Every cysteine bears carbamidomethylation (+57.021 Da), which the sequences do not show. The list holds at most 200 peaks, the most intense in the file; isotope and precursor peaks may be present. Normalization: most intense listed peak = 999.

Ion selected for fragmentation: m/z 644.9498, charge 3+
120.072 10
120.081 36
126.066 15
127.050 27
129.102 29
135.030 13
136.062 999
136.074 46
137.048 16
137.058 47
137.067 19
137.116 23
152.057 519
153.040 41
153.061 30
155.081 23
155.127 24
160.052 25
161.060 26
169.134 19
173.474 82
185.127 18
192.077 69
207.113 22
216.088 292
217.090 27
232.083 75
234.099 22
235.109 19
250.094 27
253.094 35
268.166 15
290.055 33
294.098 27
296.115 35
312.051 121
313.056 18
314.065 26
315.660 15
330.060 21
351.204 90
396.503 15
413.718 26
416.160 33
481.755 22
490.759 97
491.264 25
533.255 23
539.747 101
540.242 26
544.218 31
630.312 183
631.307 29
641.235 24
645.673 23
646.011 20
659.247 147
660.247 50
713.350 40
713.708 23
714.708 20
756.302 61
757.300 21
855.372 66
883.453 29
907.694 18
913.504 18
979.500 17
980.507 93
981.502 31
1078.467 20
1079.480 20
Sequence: DHYQDPVPGIT[Phospho]PSSSSR[Label:13C(6)15N(4)], 99%
Chemical formula: C72[13C]6H120N19[15N]4O32P
Calculated mass: 1931.8290 Da
Cleavages seen: 9 of 16
Protein: Transcription elongation factor SPT6 (SUPT6H, Q7KZ85)
Organism: Homo sapiens
Order taken from the database: D1-H2, P8-T11
Fragment assignments: [(630.312, "y6+"), (659.247, "b5+"), (539.747, "y10++"), (490.759, "y10-H3PO4++"), (980.507, "y10-H3PO4+"), (351.204, "int. PVPG"), (855.372, "b7+"), (756.302, "b6+"), (660.247, "b5+ isotope"), (136.074, "Imm-Y"), (713.350, "y7-H3PO4+"), (253.094, "b2+"), (416.160, "b3+"), (544.218, "b4+"), (981.502, "y10-H3PO4+ isotope"), (631.307, "y6+ isotope"), (883.453, "y9-H3PO4+"), (127.050, "b2++"), (413.718, "y8-H3PO4++"), (540.242, "y10++ isotope"), (491.264, "y10-H3PO4++ isotope"), (641.235, "b5-H2O+"), (533.255, "y5+"), (757.300, "b6+ isotope"), (1078.467, "y10+"), (1079.480, "y10+ isotope"), (185.127, "y1+"), (315.660, "y6++"), (268.166, "int. PGI")]

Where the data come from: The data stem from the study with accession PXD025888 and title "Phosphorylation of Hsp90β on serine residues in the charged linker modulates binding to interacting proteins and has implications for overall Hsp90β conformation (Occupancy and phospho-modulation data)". Organism: Homo sapiens. The spectra were recorded on Orbitrap Fusion.